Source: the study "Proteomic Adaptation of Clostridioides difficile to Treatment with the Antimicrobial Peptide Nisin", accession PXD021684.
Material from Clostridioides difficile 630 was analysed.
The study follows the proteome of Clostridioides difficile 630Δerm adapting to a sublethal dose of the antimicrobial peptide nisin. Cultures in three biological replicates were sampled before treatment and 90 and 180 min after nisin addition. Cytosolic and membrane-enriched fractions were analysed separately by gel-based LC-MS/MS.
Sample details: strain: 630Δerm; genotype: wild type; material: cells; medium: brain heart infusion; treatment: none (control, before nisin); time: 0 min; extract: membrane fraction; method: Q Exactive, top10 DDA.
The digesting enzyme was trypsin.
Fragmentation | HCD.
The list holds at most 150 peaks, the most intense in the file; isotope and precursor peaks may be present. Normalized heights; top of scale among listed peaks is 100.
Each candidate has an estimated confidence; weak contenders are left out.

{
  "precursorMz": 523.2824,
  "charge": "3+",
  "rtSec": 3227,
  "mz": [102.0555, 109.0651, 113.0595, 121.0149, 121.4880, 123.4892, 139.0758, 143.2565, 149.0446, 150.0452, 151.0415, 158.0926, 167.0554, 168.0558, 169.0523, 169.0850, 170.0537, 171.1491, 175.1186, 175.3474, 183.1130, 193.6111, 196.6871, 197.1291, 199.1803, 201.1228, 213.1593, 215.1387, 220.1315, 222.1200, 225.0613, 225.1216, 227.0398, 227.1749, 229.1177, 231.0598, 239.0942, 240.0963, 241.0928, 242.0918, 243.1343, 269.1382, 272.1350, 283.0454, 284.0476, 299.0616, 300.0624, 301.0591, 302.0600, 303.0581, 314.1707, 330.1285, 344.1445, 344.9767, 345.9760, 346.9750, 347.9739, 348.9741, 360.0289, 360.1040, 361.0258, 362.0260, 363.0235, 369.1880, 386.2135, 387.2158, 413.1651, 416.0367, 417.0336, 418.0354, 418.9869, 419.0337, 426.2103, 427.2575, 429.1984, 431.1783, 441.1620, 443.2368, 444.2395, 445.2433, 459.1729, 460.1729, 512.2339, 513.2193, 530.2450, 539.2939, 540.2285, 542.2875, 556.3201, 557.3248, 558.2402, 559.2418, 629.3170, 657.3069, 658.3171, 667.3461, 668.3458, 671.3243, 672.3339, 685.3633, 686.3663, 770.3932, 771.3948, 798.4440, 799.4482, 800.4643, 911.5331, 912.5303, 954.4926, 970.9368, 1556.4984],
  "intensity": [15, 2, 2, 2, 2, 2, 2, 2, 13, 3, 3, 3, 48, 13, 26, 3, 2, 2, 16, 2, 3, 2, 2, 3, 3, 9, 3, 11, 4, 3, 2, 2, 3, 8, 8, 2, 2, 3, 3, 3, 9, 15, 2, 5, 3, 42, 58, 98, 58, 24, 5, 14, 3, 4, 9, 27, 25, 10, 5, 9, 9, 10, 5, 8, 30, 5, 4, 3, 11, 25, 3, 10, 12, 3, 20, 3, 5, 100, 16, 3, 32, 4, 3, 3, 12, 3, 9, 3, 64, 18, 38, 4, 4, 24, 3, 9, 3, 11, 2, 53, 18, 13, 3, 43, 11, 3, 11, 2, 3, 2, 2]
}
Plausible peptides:
1. VEDDVVILELGPNR, confident, 99%
PTMs: none | Formula: C68H114N18O24 | Monoisotopic mass: 1566.8253 Da | Mass error: +0.0 ppm | Explained intensity: 52% | Bonds covered: 11 of 13 | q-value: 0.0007 | From protein: Preprotein translocase, yajc subunit (CD630_28010, Q183N6) | Protein positions: 61-74 | Organism: Clostridioides difficile | Measured neutral mass: 1566.825 Da
Labelled peaks: 102.0555 is immonium E, 158.0926 is y1-NH3, 175.1186 is y1, 193.6111 is y3²⁺, 199.1803 is IL-CO internal, 201.1228 is a2, 213.1593 is VI internal, 215.1387 is LE-CO internal, 222.1200 is y4²⁺, 225.1216 is LE-H2O internal, 227.1749 is IL internal, 229.1177 is b2, 231.0598 is DD internal, 243.1343 is LE internal, 272.1350 is y2-NH3, 314.1707 is DVV internal, 330.1285 is DDV internal, 344.1445 is b3, 360.1040 is EDD internal, 369.1880 is y3-NH3, 386.2135 is y3, 387.2158 is y3 13C, 426.2103 is y4-NH3, 427.2575 is DVVI internal, 429.1984 is DDVV internal, 431.1783 is a4, 441.1620 is b4-H2O, 443.2368 is y4, 444.2395 is y4 13C, 445.2433 is y4 13C2, 459.1729 is b4, 460.1729 is b4 13C, 530.2450 is a5, 539.2939 is y5-NH3, 540.2285 is b5-H2O, 556.3201 is y5, 557.3248 is y5 13C, 558.2402 is b5, 559.2418 is b5 13C, 629.3170 is a6, 657.3069 is b6, 667.3461 is y6-H2O, 668.3458 is y6-H2O 13C, 685.3633 is y6, 686.3663 is y6 13C, 770.3932 is b7, 771.3948 is b7 13C, 798.4440 is y7, 799.4482 is y7 13C, 911.5331 is y8, 912.5303 is y8 13C